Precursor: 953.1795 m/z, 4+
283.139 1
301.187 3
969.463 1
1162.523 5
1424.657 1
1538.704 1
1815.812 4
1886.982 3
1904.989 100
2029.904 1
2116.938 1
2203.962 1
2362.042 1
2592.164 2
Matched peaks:
| m/z | ion |
|---|---|
| 301.187 | y3 +PGK |
| 1162.523 | y9 |
| 1424.657 | y11 +YV |
| 1538.704 | y12 +N |
| 1815.812 | y15 +GGY |
| 2029.904 | y17 +DV |
| 2116.938 | y18 +S |
| 2203.962 | y19 +S |
| 2362.042 | y21 +GT |
| 969.463 | b11-H2O |
Top candidate: SVSGSPGQSVTISC[Carbamidomethyl]TGTSSDVGGYNYVSW[Dioxidation]YQQHPGK
Confidence: very weak
Could also be: -
Neutral mass: 3808.689 Da

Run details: The sample was taken from Homo sapiens. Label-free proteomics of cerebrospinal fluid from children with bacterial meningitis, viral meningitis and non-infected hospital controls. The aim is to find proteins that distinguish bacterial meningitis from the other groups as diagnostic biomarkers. Recorded for this sample: material: cerebrospinal fluid. The sample was digested using trypsin. MS used: Q Exactive. Peaks come from MaxQuant's processed lists, in which most multiply charged fragments are given as 1+.